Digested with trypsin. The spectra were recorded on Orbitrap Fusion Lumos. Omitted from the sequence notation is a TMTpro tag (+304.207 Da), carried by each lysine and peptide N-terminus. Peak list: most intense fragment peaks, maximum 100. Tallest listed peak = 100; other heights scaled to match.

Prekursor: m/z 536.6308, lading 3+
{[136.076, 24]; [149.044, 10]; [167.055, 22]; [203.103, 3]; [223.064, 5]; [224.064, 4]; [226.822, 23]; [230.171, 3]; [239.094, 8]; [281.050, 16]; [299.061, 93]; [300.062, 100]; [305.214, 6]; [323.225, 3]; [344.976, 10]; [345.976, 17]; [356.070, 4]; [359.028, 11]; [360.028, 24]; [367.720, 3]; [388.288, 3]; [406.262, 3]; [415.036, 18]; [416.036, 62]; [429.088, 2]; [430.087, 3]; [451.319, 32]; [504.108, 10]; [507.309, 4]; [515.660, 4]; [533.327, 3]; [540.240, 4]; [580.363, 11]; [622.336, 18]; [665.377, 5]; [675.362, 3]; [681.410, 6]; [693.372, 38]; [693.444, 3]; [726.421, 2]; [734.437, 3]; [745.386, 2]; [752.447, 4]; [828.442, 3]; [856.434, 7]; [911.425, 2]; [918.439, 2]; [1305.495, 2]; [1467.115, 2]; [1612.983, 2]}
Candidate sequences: {"TTN[Deamidated]AYATEK": 0.99}
Modified residues: deamidation on N3
Share of listed intensity explained: 26%
Bond coverage: 8 of 8
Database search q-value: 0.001
Protein match: DNA gyrase subunit B (gyrB, Q6MRR8)
Organism: Bdellovibrio bacteriovorus
Observed mass: 1606.871 Da
Order not fixed by the main ion series: none
Marked peaks: 693.372: b(4), 451.319: y(1), 136.076: Imm-Y, 622.336: b(3), 580.363: y(2), 856.434: b(5), 681.410: y(3), 305.214: tag ion, 665.377: a(4), 507.309: b(2), 752.447: y(4), 406.262: b(1), 734.437: y(4)-H2O, 675.362: b(4)-H2O, 367.720: y(4)-H2O^2, 828.442: a(5)